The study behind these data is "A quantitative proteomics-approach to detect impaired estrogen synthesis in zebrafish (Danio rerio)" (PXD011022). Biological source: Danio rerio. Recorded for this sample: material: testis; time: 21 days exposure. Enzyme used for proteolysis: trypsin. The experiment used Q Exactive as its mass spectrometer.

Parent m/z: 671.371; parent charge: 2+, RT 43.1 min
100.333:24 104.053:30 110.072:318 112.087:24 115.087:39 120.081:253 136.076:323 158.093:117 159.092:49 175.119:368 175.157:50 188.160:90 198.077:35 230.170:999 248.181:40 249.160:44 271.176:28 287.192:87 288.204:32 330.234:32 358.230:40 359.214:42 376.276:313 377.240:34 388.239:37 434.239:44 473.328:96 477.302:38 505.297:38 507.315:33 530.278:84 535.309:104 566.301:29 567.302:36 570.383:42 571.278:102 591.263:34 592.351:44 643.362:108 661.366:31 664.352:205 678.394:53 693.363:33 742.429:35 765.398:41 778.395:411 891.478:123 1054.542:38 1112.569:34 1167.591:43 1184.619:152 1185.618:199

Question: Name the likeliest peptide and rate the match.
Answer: (+229.16)-GTFENIYLR
Certainty: 0.99

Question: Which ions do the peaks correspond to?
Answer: imm. R-NH3 (112.09) | imm. F (120.08) | imm. Y (136.08) | y1-NH3 (158.09) | y1 (175.12) | whole tag (230.17) | y2-NH3 (271.18) | b1 (287.19) | y2 (288.20) | b2 (388.24) | y3-NH3 (434.24) | a3 (507.32) | b3 (535.31) | y5-NH3 (661.37) | b4 (664.35) | y5 (678.39) | b5 (778.40) | b6 (891.48) | b7 (1054.54)

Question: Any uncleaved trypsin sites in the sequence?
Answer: None were missed.

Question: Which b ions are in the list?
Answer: b1, b2, b3, b4, b5, b6 and b7.

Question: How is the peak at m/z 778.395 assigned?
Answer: Ion b5 is the peak at m/z 778.395: the first 5 residues (GTFEN), charge 1+.